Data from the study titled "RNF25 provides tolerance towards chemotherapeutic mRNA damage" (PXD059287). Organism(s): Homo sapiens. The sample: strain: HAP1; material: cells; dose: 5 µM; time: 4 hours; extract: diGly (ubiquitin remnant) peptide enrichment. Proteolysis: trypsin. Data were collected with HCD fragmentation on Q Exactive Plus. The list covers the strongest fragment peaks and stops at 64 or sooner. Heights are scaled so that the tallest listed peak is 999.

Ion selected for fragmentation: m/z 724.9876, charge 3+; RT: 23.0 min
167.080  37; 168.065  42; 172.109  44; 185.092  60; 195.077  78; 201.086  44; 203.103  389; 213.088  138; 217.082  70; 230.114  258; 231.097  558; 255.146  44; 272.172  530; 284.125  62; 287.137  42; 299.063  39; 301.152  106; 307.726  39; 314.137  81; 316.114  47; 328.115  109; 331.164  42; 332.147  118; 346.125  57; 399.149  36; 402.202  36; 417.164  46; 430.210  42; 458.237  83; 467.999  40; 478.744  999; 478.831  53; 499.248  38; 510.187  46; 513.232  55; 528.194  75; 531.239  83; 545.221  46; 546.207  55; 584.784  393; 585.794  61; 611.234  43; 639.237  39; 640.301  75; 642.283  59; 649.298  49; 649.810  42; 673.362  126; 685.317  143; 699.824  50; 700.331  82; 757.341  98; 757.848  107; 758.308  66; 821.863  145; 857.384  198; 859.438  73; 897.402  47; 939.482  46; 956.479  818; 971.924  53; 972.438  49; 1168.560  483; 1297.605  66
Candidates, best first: {"TETQAEDTEPDPGESKGEPR": "secure"}
Monoisotopic mass: 2171.9455 Da; Explained intensity: 83%; Cleavages seen: 13 of 19; Protein's organism: Homo sapiens; Neutral mass: 2171.941 Da; Residues the ladder does not order: T1-E2, P10-D11, G13-E14, S15-K16, G17-E18, P19-R20
Marked peaks: 201.086 (internal AE), 203.103 (a2), 213.088 (b2-H2O), 217.082 (internal DT), 230.114 (internal TQ), 231.097 (b2), 255.146 (y2-NH3), 272.172 (y2), 284.125 (internal PGE), 301.152 (internal TQA), 314.137 (b3-H2O), 316.114 (internal AED), 328.115 (internal EDT-H2O), 332.147 (b3), 346.125 (internal EDT), 399.149 (internal DPGE), 417.164 (internal AEDT), 458.237 (y4), 478.744 (y9²⁺), 499.248 (internal PGESK), 513.232 (b5-H2O), 531.239 (b5), 584.784 (y11²⁺), 640.301 (y12-H2O²⁺), 649.298 (y12²⁺), 673.362 (y6), 699.824 (y13²⁺), 700.331 (y13²⁺+i), 757.341 (y14²⁺), 757.848 (y14²⁺+i), 821.863 (y15²⁺), 857.384 (y16²⁺), 859.438 (y8), 956.479 (y9), 971.924 (y18²⁺), 1168.560 (y11), 1297.605 (y12)